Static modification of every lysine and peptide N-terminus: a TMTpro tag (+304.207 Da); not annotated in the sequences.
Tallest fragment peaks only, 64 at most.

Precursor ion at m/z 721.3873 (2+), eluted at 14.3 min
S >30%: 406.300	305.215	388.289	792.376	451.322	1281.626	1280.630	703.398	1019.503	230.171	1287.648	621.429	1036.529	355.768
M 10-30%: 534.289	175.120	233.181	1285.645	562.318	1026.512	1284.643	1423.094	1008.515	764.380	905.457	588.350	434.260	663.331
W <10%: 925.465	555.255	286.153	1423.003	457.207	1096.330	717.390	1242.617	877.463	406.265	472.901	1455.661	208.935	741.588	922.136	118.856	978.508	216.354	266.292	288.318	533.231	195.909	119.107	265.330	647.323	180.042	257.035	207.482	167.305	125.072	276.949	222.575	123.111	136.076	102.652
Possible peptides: {"EQYEATIQR": 0.90}
Modifications: only the fixed ones
Chemical formula: C56[13C]7H101N15[15N]2O21
Theoretical neutral mass: 1440.7533 Da
Intensity explained: 19%
Backbone bonds with an ion: 7 of 8
Source protein: Centrosomal protein of 131 kDa (Cep131, Q62036)
Location: 598-606
Precursor neutral mass: 1440.760 Da
Order not fixed by the main ion series: I7-Q8
Peak assignments:
175.120	y1
588.350	y5
717.390	y6
1008.515	y8
434.260	b1
562.318	b2
925.465	b5
1026.512	b6
286.153	y2-17
406.265	a1
136.076	immonium Y
305.215	whole tag

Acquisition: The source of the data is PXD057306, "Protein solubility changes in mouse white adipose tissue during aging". Organism of origin: Mus musculus. Sample conditions: run type: fraction series; material: white adipose tissue; fraction: basic pH reverse phase fraction 12. Proteins were digested with trypsin. Data were collected with HCD fragmentation on Q Exactive HF.